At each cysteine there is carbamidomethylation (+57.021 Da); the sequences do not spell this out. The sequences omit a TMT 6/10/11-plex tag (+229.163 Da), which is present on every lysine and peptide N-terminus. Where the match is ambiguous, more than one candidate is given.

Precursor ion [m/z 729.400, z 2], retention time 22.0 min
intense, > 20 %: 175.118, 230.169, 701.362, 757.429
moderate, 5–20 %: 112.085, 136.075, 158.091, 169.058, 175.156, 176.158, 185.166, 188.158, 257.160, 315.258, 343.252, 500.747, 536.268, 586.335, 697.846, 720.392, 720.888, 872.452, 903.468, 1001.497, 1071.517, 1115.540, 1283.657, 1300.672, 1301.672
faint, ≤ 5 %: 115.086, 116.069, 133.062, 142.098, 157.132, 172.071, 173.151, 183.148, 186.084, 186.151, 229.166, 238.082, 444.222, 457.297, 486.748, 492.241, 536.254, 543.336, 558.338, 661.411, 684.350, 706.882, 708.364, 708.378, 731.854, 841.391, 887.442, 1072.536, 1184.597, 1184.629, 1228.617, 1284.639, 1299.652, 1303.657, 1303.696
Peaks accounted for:
- imm R-NH3, 112.085
- y(1)-NH3+, 158.091
- internal GN, 172.071
- y(1)+, 175.118
- intact tag, 230.169
- y(2)-NH3+, 257.160
- a(1)+, 315.258
- b(1)+, 343.252
- b(2)+, 457.297
- y(9)-H2O++, 492.241
- a(3)+, 558.338
- b(3)+, 586.335
- b(4)+, 701.362
- parent-H2O++, 720.392
- parent-NH3++, 720.888
- y(7)+, 757.429
- y(8)+, 872.452
- y(9)+, 1001.497
- b(8)+, 1071.517
- y(10)+, 1115.540
- b(9)+, 1184.597
- b(10)+, 1283.657
Rank 1: INEDQGNAIVR
Certainty: near certain
Modified residues: only the fixed ones; Monoisotopic mass: 1456.7837 Da; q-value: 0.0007; Neutral mass: 1456.785 Da; Order not fixed by the main ion series: Q5-A8

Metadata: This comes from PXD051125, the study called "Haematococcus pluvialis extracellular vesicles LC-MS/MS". Recorded for this sample: organism: Haematococcus pluvialis; material: extracellular vesicles from culture medium; treatment: high light (350 µmol/m2/s) and sodium acetate (45 mM) stress; extract: exosome protein extraction kit, tryptic peptides; method: TMT labelling, HPLC fractionation, LC-MS/MS. Protein cleavage by trypsin.